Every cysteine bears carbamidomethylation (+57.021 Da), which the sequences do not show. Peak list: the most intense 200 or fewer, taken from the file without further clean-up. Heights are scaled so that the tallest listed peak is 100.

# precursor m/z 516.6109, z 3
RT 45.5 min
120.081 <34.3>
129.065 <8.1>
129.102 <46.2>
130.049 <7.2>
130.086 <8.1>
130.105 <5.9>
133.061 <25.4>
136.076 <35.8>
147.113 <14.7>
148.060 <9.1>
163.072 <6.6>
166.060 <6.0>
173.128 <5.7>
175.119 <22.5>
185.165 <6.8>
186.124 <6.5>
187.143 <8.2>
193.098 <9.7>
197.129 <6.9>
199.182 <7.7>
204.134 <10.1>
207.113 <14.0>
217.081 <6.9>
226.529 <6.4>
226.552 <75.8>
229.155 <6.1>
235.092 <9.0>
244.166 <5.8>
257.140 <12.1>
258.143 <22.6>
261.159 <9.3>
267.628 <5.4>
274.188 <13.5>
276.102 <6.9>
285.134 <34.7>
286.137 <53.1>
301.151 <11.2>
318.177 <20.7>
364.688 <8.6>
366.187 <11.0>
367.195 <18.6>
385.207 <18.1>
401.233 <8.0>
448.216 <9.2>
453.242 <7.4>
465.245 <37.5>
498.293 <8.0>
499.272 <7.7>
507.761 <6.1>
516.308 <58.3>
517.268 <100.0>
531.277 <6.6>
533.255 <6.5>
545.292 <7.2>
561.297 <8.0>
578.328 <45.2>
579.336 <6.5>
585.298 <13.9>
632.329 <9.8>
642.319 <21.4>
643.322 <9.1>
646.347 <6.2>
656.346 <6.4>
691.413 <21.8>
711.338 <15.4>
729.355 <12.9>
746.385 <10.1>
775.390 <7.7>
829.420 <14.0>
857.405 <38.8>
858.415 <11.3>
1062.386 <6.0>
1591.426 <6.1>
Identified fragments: 147.113 y1, 204.134 y2, 318.177 y3, 465.245 y4, 578.328 y5, 691.413 y6, 585.298 b5, 642.319 b6, 729.355 b7, 857.405 b8, 129.102 y1-H2O, 130.086 y1-NH3, 186.124 y2-H2O, 301.151 y3-NH3, 448.216 y4-NH3, 561.297 y5-NH3, 711.338 b7-H2O, 829.420 a8, 120.081 imm F, 130.105 y1-H2O M+1, 579.336 y5 M+1, 643.322 b6 M+1, 858.415 b8 M+1
Putative peptide: GRIEEGSQIIFNGK
ID confidence: 99%
Mods: none | Molecular formula: C67H110N20O22 | Theoretical neutral mass: 1546.8104 Da | Mass error: +0.3 ppm | Share of listed intensity explained: 35% | Protein's organism: Fervidobacterium changbaicum | Measured neutral mass: 1546.811 Da | Stretches of unproven order: G1-E5

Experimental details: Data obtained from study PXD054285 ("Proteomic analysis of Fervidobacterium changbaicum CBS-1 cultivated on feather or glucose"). Species: Fervidobacterium changbaicum. Conditions of this sample: strain: CBS-1; genome: CP026721. The enzyme used for digestion was trypsin. The data come from Orbitrap Exploris 480.